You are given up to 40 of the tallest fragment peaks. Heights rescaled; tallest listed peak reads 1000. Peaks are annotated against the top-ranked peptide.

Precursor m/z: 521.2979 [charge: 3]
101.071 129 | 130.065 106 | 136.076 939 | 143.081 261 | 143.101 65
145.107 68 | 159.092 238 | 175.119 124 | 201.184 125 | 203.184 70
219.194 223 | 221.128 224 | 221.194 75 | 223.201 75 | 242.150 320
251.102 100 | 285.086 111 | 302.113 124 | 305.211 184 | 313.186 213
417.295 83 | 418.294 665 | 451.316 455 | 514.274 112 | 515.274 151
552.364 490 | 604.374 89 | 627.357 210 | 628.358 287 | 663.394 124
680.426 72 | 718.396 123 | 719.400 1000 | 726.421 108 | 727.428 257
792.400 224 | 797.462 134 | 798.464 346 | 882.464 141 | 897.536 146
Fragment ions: 451.32 y1, 552.36 y2, 680.43 y3, 418.29 b1, 604.37 b2, 719.40 b3, 882.46 b4, 663.39 y3-NH3, 302.11 int(WD), 101.07 imm(Q), 136.08 imm(Y), 159.09 imm(W), 305.21 intact tag
Candidate: (+304.21)-IWDYQTK(+304.21)
ID confidence: 0.99
Molecular formula: C59[13C]14H112N16[15N]2O19 | Error: -2.7 ppm | Intensity explained: 52% | Bond coverage: 6 of 6 | Protein match: Coatomer subunit beta' (COPbeta2, B7FZS9) | Species: Phaeodactylum tricornutum | Measured neutral mass: 1560.872 Da

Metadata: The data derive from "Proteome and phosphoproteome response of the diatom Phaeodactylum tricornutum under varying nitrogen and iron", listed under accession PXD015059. The sample under study is from Phaeodactylum tricornutum. Experimental condition: material: cells. Digestion of the proteins employed trypsin. Measured on LTQ Orbitrap Velos.